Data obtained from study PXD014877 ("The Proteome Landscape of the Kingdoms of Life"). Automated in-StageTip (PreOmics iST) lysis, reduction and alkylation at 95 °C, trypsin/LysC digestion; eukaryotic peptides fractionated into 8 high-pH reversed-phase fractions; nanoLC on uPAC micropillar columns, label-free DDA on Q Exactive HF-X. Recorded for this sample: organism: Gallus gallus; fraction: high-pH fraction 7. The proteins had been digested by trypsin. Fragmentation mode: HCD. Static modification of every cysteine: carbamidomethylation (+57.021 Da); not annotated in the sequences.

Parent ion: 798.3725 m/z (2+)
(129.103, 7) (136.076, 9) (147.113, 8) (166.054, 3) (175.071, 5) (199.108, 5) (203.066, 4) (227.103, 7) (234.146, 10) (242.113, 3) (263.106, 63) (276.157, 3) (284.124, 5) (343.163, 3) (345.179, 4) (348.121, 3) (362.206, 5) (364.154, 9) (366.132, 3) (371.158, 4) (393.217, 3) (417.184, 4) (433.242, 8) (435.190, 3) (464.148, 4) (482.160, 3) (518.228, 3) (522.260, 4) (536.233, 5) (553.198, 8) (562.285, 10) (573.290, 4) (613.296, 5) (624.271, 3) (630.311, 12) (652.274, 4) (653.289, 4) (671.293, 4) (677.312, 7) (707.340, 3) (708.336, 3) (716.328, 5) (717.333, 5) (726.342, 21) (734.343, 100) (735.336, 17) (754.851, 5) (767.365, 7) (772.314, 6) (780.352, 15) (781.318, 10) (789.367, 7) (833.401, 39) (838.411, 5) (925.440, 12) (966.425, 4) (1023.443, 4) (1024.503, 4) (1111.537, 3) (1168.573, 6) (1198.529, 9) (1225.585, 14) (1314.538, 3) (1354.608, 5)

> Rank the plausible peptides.
SGPEGGSVSAHGPEAEK
Confidence: 90%

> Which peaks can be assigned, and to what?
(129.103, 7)[y1-H2O] (136.076, 9)[?] (147.113, 8)[y1] (166.054, 3)[?] (175.071, 5)[?] (199.108, 5)[?] (203.066, 4)[?] (227.103, 7)[?] (234.146, 10)[?] (242.113, 3)[b3] (263.106, 63)[?] (276.157, 3)[y2] (284.124, 5)[internal GPE] (343.163, 3)[a4] (345.179, 4)[internal SVSA] (348.121, 3)[?] (362.206, 5)[?] (364.154, 9)[?] (366.132, 3)[?] (371.158, 4)[b4] (393.217, 3)[?] (417.184, 4)[?] (433.242, 8)[?] (435.190, 3)[?] (464.148, 4)[?] (482.160, 3)[?] (518.228, 3)[?] (522.260, 4)[?] (536.233, 5)[?] (553.198, 8)[?] (562.285, 10)[?] (573.290, 4)[y5] (613.296, 5)[y13^2+] (624.271, 3)[?] (630.311, 12)[y6] (652.274, 4)[?] (653.289, 4)[b8-H2O] (671.293, 4)[b8] (677.312, 7)[?] (707.340, 3)[?] (708.336, 3)[?] (716.328, 5)[?] (717.333, 5)[y15-H2O^2+] (726.342, 21)[y15^2+] (734.343, 100)[?] (735.336, 17)[?] (754.851, 5)[y16^2+] (767.365, 7)[y7] (772.314, 6)[?] (780.352, 15)[?] (781.318, 10)[?] (789.367, 7)[parent-H2O^2+] (833.401, 39)[?] (838.411, 5)[y8] (925.440, 12)[y9] (966.425, 4)[b11] (1023.443, 4)[b12] (1024.503, 4)[y10] (1111.537, 3)[y11] (1168.573, 6)[y12] (1198.529, 9)[?] (1225.585, 14)[y13] (1314.538, 3)[?] (1354.608, 5)[y14]

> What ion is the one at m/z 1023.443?
m/z 1023.443 is labelled b12, which refers to the first 12 residues (SGPEGGSVSAHG), charge 1+.